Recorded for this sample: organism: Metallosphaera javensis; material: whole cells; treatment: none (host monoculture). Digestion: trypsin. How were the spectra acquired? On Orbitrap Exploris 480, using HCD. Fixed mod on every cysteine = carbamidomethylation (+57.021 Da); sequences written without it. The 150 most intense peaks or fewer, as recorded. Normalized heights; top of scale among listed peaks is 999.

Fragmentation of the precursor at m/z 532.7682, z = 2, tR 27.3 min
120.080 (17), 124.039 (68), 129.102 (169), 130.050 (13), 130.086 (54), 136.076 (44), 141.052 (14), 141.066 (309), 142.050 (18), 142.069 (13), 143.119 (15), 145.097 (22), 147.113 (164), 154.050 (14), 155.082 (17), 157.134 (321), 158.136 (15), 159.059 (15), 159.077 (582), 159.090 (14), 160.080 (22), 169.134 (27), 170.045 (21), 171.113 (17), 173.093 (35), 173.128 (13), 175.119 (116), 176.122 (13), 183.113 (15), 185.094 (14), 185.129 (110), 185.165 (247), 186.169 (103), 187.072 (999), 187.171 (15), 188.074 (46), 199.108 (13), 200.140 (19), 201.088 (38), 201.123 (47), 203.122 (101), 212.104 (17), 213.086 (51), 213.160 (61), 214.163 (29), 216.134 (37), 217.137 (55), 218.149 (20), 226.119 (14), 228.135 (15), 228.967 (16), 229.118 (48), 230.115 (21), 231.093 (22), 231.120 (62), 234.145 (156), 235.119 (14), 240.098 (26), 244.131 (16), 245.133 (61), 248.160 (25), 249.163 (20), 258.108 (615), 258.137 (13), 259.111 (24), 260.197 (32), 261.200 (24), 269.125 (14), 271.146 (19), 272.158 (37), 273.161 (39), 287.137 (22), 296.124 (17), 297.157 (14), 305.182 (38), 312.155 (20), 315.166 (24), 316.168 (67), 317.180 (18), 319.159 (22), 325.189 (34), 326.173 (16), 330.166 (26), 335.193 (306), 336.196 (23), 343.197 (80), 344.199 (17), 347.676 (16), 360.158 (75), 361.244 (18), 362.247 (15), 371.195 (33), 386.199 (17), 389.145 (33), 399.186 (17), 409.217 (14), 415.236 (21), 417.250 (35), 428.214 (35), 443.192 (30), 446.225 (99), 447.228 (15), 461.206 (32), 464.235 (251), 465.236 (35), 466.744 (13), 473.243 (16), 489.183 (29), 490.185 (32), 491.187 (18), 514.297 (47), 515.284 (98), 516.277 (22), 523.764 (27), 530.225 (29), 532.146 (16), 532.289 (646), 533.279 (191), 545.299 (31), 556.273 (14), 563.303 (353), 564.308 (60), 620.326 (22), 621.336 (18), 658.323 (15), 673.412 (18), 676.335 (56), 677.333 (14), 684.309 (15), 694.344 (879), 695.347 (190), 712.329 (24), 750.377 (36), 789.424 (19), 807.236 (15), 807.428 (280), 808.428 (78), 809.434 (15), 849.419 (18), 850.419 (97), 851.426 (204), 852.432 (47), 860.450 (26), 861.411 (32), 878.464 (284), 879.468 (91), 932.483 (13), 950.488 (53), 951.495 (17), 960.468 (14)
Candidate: GEAIMVETSK
ID confidence: very high
Runners-up: nothing close
Mods: none
Error: -0.1 ppm
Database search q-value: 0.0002
Measured neutral mass: 1063.522 Da
Residues the ladder does not order: G1-E2
Ion assignments: 187.072 b2, 694.344 y6, 258.108 b3, 159.077 a2, 563.303 y5, 157.134 int AI-CO, 335.193 y3, 878.464 y8, 807.428 y7, 464.235 y4, 695.347 y6 13C, 129.102 y1-H2O, 147.113 y1, 234.145 y2, 185.129 int AI, 446.225 y4-H2O, 879.468 y8 13C, 343.197 a4, 808.428 y7 13C, 360.158 int MVE, 316.168 int AIM, 245.133 int IM, 564.308 y5 13C, 676.335 y6-H2O, 217.137 int IM-CO, 130.086 y1-NH3, 229.118 int VE, 201.123 int VE-CO, 188.074 b2 13C, 201.088 int EA, 216.134 y2-H2O, 173.093 int EA-CO, 465.236 y4 13C, 371.195 b4, 461.206 int MVET, 523.764 p-H2O²⁺, 240.098 b3-H2O, 860.450 y8-H2O, 330.166 int VET, 259.111 b3 13C, 712.329 b7-H2O, 336.196 y3 13C, 160.080 a2 13C, 230.115 a3, 415.236 int AIMV, 312.155 int VET-H2O, 789.424 y7-H2O, 317.180 y3-H2O, 344.199 int IMV, 347.676 y6²⁺, 473.243 int IMVE, 809.434 y7 13C2, 447.228 y4-H2O 13C, 158.136 int AI-CO 13C, 677.333 y6-H2O 13C